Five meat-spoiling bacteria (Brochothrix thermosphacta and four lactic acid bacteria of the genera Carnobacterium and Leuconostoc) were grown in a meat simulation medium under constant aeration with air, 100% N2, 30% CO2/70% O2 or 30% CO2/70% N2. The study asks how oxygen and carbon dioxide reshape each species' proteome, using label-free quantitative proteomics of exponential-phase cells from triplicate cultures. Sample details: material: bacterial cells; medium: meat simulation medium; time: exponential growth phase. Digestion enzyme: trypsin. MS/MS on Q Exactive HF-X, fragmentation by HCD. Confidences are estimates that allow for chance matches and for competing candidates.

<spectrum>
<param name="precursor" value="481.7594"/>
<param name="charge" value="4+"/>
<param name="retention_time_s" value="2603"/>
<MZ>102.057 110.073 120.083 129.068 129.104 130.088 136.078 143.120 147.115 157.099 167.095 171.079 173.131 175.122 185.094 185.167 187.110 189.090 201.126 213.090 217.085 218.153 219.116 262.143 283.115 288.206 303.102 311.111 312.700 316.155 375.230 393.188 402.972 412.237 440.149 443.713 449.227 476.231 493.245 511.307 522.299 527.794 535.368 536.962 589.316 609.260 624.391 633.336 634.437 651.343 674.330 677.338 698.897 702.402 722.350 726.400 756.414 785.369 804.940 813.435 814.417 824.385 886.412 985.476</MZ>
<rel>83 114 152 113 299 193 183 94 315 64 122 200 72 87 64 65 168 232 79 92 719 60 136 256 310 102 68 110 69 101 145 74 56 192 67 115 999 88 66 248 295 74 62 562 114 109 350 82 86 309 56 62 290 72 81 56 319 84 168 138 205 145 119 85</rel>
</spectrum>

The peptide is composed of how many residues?
Residue count: 17.

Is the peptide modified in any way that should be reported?
Reportable modification: yes; carbamidomethylation on H15.

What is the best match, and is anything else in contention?
TDVPDFRPGDTVIVH(+57.02)AK [0.90]

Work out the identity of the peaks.
147.115  y1
218.153  y2
412.237  y3
511.307  y4
624.391  y5
312.700  y5²⁺
698.897  y12²⁺
756.414  y13²⁺
804.940  y14²⁺
536.962  y14³⁺
402.972  y14⁴⁺
217.085  b2
316.155  b3
493.245  b9²⁺
129.104  y1-H2O
130.088  y1-NH3
201.126  y2-NH3
189.090  a2
185.094  internal-PD-CO
213.090  internal-PD
110.073  imm. H
120.083  imm. F